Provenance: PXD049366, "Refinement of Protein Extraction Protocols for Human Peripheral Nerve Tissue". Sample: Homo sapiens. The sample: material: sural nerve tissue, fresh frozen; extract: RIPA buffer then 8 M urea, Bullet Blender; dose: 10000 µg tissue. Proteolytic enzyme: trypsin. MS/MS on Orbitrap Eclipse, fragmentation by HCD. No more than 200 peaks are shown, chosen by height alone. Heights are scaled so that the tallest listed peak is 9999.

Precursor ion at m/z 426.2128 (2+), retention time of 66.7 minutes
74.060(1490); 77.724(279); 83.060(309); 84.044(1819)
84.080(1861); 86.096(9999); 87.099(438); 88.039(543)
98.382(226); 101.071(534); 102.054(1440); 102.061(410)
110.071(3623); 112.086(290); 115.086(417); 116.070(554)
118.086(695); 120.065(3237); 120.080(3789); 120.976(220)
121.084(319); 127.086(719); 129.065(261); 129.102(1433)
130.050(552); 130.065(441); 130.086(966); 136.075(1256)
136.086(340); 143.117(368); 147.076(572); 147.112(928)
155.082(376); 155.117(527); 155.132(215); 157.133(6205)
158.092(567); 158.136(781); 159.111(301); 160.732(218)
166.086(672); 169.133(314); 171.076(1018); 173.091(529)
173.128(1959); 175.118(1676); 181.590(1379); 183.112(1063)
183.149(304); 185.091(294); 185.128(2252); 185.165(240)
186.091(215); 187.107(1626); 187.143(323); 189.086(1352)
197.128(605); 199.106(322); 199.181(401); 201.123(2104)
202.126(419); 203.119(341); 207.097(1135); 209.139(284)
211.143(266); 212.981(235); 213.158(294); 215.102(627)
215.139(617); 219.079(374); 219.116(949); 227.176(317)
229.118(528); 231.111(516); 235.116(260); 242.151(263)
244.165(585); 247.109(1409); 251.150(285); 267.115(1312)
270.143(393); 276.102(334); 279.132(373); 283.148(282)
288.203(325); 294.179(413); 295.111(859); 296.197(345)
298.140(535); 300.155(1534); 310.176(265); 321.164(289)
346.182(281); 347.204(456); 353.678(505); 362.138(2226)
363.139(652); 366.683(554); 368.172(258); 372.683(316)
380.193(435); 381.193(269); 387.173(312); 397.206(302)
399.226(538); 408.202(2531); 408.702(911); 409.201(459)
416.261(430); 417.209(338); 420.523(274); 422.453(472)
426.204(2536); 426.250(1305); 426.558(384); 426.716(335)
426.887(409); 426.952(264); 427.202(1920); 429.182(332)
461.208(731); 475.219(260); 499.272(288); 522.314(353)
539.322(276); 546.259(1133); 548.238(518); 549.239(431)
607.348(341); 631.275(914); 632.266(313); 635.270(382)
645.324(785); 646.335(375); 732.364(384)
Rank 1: ALDVM(ox)VST
Confidence: high
Mods: oxidation on M5
Chemical formula: C35H62N8O14S
Monoisotopic mass: 850.4106 Da
Protein: Protein S100-A4 (S100A4, P26447)
Residues: 8-15
Taxon: Homo sapiens
Precursor neutral mass: 850.411 Da
Order taken from the database: A1-L2
Fragment matches:
  120.065 y_1
  207.097 y_2
  185.128 b_2
  300.155 b_3
  399.226 b_4
  546.259 b_5
  645.324 b_6
  732.364 b_7
  102.054 y_1-H2O
  189.086 y_2-H2O
  157.133 a_2
  417.209 precursor-H2O++
  346.182 VM(ox)V internal
  362.138 DVM(ox) internal
  461.208 DVM(ox)V internal
  475.219 LDVM(ox) internal
  74.060 immonium T
  86.096 immonium L/I
  88.039 immonium D
  87.099 immonium L/I isotope
  158.136 a_2 isotope
  363.139 DVM(ox) internal isotope